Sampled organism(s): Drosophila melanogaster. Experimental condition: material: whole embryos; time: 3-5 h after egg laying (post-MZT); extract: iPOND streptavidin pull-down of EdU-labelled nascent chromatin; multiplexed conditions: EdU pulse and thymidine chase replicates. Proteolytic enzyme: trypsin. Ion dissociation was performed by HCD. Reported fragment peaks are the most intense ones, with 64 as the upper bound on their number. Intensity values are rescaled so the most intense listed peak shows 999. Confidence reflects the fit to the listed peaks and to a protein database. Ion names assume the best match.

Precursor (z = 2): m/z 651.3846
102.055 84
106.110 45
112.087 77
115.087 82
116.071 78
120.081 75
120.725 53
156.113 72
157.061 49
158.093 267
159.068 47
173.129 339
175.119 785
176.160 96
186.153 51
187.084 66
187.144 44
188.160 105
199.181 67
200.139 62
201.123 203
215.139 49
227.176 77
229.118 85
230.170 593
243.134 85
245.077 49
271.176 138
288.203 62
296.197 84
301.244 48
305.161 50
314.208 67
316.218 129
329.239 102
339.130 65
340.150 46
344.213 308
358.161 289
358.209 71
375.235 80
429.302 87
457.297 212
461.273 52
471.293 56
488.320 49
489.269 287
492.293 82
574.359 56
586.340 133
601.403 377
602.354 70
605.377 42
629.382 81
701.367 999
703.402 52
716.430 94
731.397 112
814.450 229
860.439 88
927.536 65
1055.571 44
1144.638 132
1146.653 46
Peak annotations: 175.119 is y1 | 288.203 is y2 | 375.235 is y3 | 488.320 is y4 | 601.403 is y5 | 716.430 is y6 | 344.213 is b1 | 457.297 is b2 | 586.340 is b3 | 701.367 is b4 | 814.450 is b5 | 927.536 is b6 | 158.093 is y1-NH3 | 271.176 is y2-NH3 | 358.209 is y3-NH3 | 471.293 is y4-NH3 | 316.218 is a1 | 429.302 is a2 | 173.129 is internal LS-CO | 199.181 is internal LL-CO | 201.123 is internal LS | 215.139 is internal LE-CO | 227.176 is internal LL | 229.118 is internal DL | 243.134 is internal LE | 245.077 is internal ED | 296.197 is internal LLS-H2O | 314.208 is internal LLS | 340.150 is internal LED-H2O | 358.161 is internal LED | 102.055 is immonium E | 112.087 is immonium R-NH3 | 230.170 is whole tag
Candidate peptides:
#1 (tmt)-NLEDLLSIR (confidence 99%)
Monoisotopic mass: 1300.7554 Da
Cleavages seen: 8 of 8
Observed mass: 1300.755 Da
Residues the ladder does not order: none